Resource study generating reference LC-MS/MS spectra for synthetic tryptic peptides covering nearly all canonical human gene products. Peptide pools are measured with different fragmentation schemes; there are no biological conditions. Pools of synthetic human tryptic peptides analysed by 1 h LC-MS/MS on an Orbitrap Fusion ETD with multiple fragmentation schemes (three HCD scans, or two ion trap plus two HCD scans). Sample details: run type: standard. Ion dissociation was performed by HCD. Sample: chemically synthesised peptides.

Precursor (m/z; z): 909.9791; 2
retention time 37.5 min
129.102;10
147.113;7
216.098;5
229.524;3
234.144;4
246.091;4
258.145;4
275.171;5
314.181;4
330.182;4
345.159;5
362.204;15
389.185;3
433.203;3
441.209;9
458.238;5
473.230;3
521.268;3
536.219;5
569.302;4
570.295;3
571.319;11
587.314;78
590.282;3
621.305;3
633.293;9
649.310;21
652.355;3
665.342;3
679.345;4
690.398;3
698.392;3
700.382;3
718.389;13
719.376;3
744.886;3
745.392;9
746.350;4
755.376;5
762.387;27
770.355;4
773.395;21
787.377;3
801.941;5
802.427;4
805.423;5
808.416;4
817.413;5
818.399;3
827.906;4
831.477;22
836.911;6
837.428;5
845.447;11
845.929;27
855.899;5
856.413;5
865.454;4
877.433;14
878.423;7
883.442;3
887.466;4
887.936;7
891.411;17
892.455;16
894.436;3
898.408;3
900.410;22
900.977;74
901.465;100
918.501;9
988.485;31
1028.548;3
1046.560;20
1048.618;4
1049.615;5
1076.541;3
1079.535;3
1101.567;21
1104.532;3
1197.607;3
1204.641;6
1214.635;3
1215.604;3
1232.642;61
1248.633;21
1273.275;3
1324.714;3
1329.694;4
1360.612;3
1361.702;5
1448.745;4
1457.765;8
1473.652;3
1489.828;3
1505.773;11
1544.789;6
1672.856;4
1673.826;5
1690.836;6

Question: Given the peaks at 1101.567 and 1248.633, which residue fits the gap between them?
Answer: Difference 147.066, in line with phenylalanine (F) (residue mass 147.068).

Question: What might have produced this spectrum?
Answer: KGQGSLFLSQWPQSQK, very strong, 99%

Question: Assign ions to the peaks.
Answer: y1+ (147.113), y2+ (275.171), y3+ (362.204), y5+ (587.314), y6+ (773.395), y7+ (901.465), y8+ (988.485), y9+ (1101.567), y10+ (1248.633), y11+ (1361.702), y12+ (1448.745), y13+ (1505.773), y14++ (817.413), y15+ (1690.836), y15++ (845.929), b3+ (314.181), b5+ (458.238), b6+ (571.319), b7+ (718.389), b8+ (831.477), b9+ (918.501), b10+ (1046.560), b11+ (1232.642), b12+ (1329.694), b12++ (665.342), b13+ (1457.765), b14+ (1544.789), b15+ (1672.856), b15++ (836.911), y1-H2O+ (129.102), y2-NH3+ (258.145), y4-NH3+ (473.230), y5-H2O+ (569.302), y5-NH3+ (570.295), y6-H2O+ (755.376), y7-H2O+ (883.442), y13-NH3++ (744.886), y14-H2O++ (808.416), y15-NH3+ (1673.826), y15-NH3++ (837.428), b5-NH3+ (441.209), b7-H2O+ (700.382), b10-H2O+ (1028.548), b11-H2O+ (1214.635), b11-NH3+ (1215.604), b15-H2O++ (827.906), a7+ (690.398), a11+ (1204.641), prec-H2O++ (900.977), SQ internal (216.098)

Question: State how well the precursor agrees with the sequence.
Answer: The m/z calculates to 909.9785, so the error is +0.7 ppm.

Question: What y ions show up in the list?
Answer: y1, y2, y3, y5, y6, y7, y8, y9, y10, y11, y12, y13, y14 and y15.

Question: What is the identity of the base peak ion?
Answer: The ion at m/z 901.465 is y7+, corresponding to the last 7 residues (QWPQSQK), charge 1+.

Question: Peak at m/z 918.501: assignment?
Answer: The ion b9+ accounts for m/z 918.501: the first 9 residues (KGQGSLFLS), charge 1+.